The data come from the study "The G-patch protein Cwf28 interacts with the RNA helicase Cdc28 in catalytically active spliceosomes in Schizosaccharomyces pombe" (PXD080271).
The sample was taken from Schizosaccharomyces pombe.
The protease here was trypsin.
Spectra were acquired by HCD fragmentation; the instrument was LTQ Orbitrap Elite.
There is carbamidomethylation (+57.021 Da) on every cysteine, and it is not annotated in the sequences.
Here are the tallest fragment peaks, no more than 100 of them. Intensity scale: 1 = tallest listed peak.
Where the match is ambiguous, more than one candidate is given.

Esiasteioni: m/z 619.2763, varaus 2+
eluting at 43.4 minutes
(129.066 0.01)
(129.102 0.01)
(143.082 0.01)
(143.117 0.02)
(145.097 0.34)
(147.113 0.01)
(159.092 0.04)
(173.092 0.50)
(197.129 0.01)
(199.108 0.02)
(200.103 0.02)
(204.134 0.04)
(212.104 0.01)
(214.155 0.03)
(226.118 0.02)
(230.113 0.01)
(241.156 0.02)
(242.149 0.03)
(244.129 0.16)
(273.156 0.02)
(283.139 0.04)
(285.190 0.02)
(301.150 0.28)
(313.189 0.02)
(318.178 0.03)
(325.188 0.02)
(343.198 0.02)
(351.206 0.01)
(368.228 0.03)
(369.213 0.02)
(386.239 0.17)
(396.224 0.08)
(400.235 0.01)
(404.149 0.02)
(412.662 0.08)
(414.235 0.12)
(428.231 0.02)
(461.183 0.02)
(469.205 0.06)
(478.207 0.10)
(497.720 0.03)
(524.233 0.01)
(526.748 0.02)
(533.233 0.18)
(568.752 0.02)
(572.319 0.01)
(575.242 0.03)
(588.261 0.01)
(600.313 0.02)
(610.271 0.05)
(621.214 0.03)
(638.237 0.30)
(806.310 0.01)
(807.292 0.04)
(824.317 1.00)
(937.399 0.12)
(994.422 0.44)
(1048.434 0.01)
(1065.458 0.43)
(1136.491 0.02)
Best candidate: TAAGIWCCNGK
Estimated probability: 99%
Also possible: none
Modified residues: only the fixed ones
Molecular formula: C51H80N16O16S2
Monoisotopic mass: 1236.5380 Da
Precursor mass error: +0.1 ppm
Share of listed intensity explained: 93%
Cleavages seen: 10 of 10
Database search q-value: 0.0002
Taxon: Schizosaccharomyces pombe
Annotation:
129.066 internal AG
129.102 y1-H2O+
143.082 internal AA
145.097 a2+
147.113 y1+
159.092 W immonium
173.092 b2+
200.103 internal AAG
204.134 y2+
226.118 b3-H2O+
242.149 internal AGI
244.129 b3+
273.156 a4+
283.139 b4-H2O+
301.150 b4+
313.189 internal AAGI
318.178 y3+
386.239 a5+
396.224 b5-H2O+
404.149 y6-NH3++
412.662 y6++
414.235 b5+
428.231 internal AGIW
461.183 y4-NH3+
469.205 y7++
478.207 y4+
533.233 y9++
568.752 y10++
572.319 a6+
600.313 b6+
610.271 precursor-H2O++
621.214 y5-NH3+
638.237 y5+
807.292 y6-NH3+
824.317 y6+
937.399 y7+
994.422 y8+
1048.434 y9-NH3+
1065.458 y9+
1136.491 y10+